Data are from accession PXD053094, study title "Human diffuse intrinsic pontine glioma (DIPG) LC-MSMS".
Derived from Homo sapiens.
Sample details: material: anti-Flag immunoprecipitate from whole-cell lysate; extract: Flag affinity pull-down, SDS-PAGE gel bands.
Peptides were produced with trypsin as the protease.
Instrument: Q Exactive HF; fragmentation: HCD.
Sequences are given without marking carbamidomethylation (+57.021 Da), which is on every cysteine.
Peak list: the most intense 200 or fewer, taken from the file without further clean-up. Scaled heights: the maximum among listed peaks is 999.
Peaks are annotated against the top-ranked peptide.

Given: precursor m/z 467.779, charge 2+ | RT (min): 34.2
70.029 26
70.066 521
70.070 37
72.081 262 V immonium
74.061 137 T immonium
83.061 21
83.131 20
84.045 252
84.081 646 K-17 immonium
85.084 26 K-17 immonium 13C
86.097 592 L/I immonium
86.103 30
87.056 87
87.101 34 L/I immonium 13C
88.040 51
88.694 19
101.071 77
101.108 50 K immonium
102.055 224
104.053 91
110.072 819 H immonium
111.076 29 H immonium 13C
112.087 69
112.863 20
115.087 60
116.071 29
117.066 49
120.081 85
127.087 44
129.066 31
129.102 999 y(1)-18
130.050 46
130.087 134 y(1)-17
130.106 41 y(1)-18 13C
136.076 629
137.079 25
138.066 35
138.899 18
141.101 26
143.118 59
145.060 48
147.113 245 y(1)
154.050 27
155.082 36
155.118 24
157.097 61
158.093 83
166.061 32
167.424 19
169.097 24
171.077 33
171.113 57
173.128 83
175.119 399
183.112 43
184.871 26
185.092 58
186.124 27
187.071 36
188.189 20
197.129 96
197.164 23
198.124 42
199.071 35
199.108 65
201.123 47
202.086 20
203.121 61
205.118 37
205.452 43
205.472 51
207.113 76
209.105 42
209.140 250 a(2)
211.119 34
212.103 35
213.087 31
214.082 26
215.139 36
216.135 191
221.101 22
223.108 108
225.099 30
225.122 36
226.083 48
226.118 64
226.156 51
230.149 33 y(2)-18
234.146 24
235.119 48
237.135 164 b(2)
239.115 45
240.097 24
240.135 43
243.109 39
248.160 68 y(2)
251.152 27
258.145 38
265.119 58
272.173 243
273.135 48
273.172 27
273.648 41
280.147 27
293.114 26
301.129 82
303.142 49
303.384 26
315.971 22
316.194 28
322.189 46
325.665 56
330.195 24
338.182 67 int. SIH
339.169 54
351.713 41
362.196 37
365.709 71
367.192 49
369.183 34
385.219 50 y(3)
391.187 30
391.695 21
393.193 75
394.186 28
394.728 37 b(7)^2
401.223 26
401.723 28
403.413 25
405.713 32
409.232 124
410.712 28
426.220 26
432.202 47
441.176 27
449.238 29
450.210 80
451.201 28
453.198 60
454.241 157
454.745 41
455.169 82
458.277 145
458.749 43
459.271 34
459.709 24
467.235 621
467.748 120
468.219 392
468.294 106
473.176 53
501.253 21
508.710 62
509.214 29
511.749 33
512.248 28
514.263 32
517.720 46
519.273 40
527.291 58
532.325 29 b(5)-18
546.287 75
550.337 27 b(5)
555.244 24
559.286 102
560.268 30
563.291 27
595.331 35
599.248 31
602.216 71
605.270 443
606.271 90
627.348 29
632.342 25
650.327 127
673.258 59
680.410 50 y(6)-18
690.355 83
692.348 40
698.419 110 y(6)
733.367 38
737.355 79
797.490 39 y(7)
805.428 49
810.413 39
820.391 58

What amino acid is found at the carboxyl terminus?
Lysine, symbol K.

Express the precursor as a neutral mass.
With 1.00728 as the proton mass, (m/z − 1.00728) × 2 = 933.543 Da.

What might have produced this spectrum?
- HVISIHTK | 0.95

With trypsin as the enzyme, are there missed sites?
No missed sites.

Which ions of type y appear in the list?
y1, y2, y3, y6 and y7.

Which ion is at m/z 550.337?
Ion: b(5). m/z: 550.337. Corresponds to the first 5 residues (HVISI), charge 1+.

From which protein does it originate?
Zinc finger Y-chromosomal protein (ZFY, P08048), residues 761 to 768 (other genes whose proteins hold it: 2).